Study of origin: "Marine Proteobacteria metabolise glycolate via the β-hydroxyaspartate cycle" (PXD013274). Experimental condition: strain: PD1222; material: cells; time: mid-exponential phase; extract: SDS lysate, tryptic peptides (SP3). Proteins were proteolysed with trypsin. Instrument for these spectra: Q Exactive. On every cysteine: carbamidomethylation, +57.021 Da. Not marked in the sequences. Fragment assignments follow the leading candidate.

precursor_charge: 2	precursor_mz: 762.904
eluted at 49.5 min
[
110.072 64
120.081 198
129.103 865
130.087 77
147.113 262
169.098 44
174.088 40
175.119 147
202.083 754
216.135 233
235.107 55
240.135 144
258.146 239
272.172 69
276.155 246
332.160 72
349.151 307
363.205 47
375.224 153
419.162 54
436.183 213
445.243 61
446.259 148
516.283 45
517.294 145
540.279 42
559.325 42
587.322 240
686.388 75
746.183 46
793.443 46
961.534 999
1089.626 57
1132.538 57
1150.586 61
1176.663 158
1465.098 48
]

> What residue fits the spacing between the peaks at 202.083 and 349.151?
Observed 147.068, residue mass 147.068, matched to phenylalanine (F).

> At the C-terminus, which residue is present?
Lysine, i.e. K.

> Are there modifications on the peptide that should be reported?
No modification to report.

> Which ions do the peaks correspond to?
120.081 -> immonium F | 129.103 -> y1-H2O+ | 130.087 -> y1-NH3+ | 147.113 -> y1+ | 169.098 -> int. PA | 174.088 -> a2+ | 202.083 -> b2+ | 216.135 -> int. SK | 235.107 -> int. FS | 258.146 -> y2-H2O+ | 276.155 -> y2+ | 332.160 -> int. PAY | 349.151 -> b3+ | 363.205 -> int. FSK | 375.224 -> y3+ | 419.162 -> b4-NH3+ | 436.183 -> b4+ | 445.243 -> int. PAYL | 446.259 -> y4+ | 516.283 -> int. PAYLA | 517.294 -> y5+ | 540.279 -> b10++ | 587.322 -> int. PAYLAA | 793.443 -> y7+ | 961.534 -> y9+ | 1089.626 -> y10+ | 1150.586 -> b11+ | 1176.663 -> y11+

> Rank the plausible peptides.
SNFSKPAYLAAVEK
Conf.: 99%